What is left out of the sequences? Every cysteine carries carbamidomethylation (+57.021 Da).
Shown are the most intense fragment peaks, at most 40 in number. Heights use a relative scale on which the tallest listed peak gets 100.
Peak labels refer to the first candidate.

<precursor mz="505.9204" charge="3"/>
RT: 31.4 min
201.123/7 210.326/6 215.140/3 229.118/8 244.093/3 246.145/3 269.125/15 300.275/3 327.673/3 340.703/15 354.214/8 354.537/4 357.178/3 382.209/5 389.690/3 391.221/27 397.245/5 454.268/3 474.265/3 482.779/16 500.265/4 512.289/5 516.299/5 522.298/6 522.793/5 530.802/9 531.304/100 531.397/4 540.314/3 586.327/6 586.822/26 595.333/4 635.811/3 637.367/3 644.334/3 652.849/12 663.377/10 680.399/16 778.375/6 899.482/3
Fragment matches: 201.123: a2 | 229.118: b2 | 244.093: internal-DQ | 269.125: internal-PGN | 340.703: y6-H3PO4²⁺ | 357.178: b3 | 382.209: internal-PGNL | 389.690: y6²⁺ | 397.245: y7-H3PO4²⁺ | 454.268: y8-H3PO4²⁺ | 482.779: y9-H3PO4²⁺ | 531.304: y10-H3PO4²⁺ | 595.333: y11-H3PO4²⁺ | 635.811: y11-NH3²⁺ | 652.849: y12-H3PO4²⁺ | 680.399: y6-H3PO4 | 778.375: y6
Possible identities:
#1 LDQPGNLPGS[+79.9663]NR[+6.0201]R[+6.0201] (0.99)
Precursor error: +0.0 ppm; Matched intensity: 59%; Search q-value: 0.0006; Source protein: Proliferation marker protein Ki-67 (MKI67, P46013); Precursor neutral mass: 1514.739 Da

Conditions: Biological source: Homo sapiens. Proteolysis: trypsin. The fragmentation method was HCD, and the measurements were made on Q Exactive HF-X.